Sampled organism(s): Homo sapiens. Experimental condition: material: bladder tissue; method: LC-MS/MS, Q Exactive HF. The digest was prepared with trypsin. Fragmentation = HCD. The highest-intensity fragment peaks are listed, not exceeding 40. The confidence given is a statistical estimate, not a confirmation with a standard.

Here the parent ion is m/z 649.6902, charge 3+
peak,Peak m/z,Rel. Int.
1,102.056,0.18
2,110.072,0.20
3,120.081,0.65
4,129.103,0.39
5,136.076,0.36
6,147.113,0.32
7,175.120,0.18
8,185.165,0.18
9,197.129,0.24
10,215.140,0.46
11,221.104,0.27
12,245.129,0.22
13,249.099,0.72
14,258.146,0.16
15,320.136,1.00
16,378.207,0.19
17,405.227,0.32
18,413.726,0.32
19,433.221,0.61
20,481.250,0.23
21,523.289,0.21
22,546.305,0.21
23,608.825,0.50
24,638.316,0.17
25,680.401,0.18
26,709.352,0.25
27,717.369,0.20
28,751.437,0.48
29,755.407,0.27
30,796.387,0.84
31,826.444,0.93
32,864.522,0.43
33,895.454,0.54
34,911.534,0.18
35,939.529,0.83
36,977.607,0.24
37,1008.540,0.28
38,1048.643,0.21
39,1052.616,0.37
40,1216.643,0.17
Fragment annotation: y1 147.113 | y4 523.289 | y5 638.316 | y6 709.352 | y7 796.387 | y8 895.454 | y9 1008.540 | b6 755.407 | b6 2+ 378.207 | b7 826.444 | b7 2+ 413.726 | b8 939.529 | b9 1052.616 | y1-H2O 129.103 | y2-NH3 258.146 | a8 911.534 | imm(E) 102.056 | imm(F) 120.081
Possible peptides:
* VRELEQALLVSADTFQK - confident
Mods: none | Formula: C86H143N23O28 | Monoisotopic mass: 1946.0473 Da | Error: +0.8 ppm | Species: Homo sapiens | Precursor neutral mass: 1946.049 Da